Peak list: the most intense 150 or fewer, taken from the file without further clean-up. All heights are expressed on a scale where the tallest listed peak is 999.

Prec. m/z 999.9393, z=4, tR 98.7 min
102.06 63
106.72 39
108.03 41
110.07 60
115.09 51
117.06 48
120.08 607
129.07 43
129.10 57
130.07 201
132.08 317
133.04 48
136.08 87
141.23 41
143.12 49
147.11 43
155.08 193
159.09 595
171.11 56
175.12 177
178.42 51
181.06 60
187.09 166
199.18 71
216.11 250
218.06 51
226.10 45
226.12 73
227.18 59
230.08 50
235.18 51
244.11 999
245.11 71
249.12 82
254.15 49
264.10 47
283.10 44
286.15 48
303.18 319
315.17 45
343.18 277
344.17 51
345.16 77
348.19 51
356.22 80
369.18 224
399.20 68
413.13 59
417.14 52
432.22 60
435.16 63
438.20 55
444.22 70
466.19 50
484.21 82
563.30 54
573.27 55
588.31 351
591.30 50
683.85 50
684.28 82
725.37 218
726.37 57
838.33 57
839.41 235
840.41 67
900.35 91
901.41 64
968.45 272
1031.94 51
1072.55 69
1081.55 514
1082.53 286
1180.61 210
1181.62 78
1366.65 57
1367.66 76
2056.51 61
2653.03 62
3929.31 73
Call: GWVFTPGVDDAESEC[+57.0215]GLDNFGDFDWVIENHGVEQR
Posterior probability: 0.90
Formula: C176H246N46O60S; Precursor error: -1.3 ppm; Order taken from the database: G1-W2, F4-T5, P6-D24, G31-V32
Assigned peaks: 102.06 [immonium E]; 110.07 [immonium H]; 120.08 [immonium F]; 133.04 [immonium C(cam)]; 143.12 [internal GL-CO]; 155.08 [internal PG]; 159.09 [immonium W]; 171.11 [internal GL]; 175.12 [y1+]; 216.11 [a2+]; 218.06 [internal C[+57.0215]G]; 226.10 [b2-H2O+]; 230.08 [internal DN]; 244.11 [b2+]; 245.11 [b2+ 13C]; 249.12 [internal FT]; 254.15 [internal PGV]; 286.15 [y2-NH3+]; 303.18 [y2+]; 343.18 [b3+]; 369.18 [internal PGVD]; 432.22 [y3+]; 484.21 [internal PGVDD]; 563.30 [a5+]; 573.27 [b5-H2O+]; 588.31 [y5+]; 591.30 [b5+]; 683.85 [y11++]; 725.37 [y6+]; 726.37 [y6+ 13C]; 839.41 [y7+]; 840.41 [y7+ 13C]; 968.45 [y8+]; 1081.55 [y9+]; 1180.61 [y10+]

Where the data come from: Sample origin: Homo sapiens. Experimental condition: strain: HCT116; material: cultured cells; extract: cytoplasmic fraction; treatment: untreated; method: shotgun LC-MS/MS, Q Exactive. The digesting enzyme was trypsin. Fragmentation method: HCD.